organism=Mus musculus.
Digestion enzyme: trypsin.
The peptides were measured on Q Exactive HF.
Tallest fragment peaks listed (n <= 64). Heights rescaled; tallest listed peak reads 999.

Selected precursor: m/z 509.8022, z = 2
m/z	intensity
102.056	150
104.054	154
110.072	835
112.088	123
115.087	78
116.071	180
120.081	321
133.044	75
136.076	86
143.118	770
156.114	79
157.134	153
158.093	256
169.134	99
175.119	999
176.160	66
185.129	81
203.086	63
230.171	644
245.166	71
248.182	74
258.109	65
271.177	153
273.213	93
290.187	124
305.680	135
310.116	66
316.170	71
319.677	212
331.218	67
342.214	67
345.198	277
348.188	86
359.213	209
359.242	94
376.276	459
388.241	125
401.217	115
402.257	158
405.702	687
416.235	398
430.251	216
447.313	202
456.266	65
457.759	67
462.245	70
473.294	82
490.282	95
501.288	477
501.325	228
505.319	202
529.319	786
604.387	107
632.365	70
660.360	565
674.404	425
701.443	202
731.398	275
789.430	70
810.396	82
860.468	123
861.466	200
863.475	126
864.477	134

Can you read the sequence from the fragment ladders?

From precursor m/z 509.8022 and charge 2+, the neutral mass comes to 1017.590 Da.

y ions read from the C-terminal end; the starting point is water plus a proton (19.018):
y1 175.119: +156.101 = R
y3 359.242: +184.123 = a gap, perhaps A + L/I
y4 490.282: +131.040 = M
y6 674.404: +184.122 = a gap, perhaps A + L/I
The last y ion falls 344.19 short of MH+, which corresponds to possibly D, after taking off the terminal +229.16

b series read N-terminus first; origin at a proton (1.007):
b1 345.198: +344.191 = possibly D, after taking off the terminal +229.16
b2 416.235: +71.037 = A
b3 529.319: +113.084 = L/I
b4 660.360: +131.041 = M
b5 731.398: +71.038 = A
Between the last b ion and the whole peptide (MH+ - H2O): 269.19 = a gap, perhaps L/I + R

The complement of y 175.119 lies 113.09 from b 731.398: L/I

So far the sequence reads <gap 344.191>ALMALR, with masses in place of the unread parts. Each L may be isoleucine.

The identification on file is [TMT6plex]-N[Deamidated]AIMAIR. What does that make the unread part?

[TMT6plex]-N[Deamidated] accounts for the 344.191 gap (calc. 344.190).
Calculated mass 1017.584 Da; observed 1017.590 Da.

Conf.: 90%
Other contenders: [TMT6plex]-N[Deamidated]ALMAIR [5%]
Annotation under the best match: imm. M = 104.054; imm. R-NH3 = 112.088; y(1)-NH3 = 158.093; y(1) = 175.119; whole tag = 230.171; y(2)-NH3 = 271.177; internal AIM = 316.170; y(3)-NH3 = 342.214; b(1) = 345.198; y(3) = 359.242; a(2) = 388.241; b(2) = 416.235; y(4) = 490.282; p-NH3++ = 501.288; a(3) = 501.325; b(3) = 529.319; a(4) = 632.365; b(4) = 660.360; y(6) = 674.404; b(5) = 731.398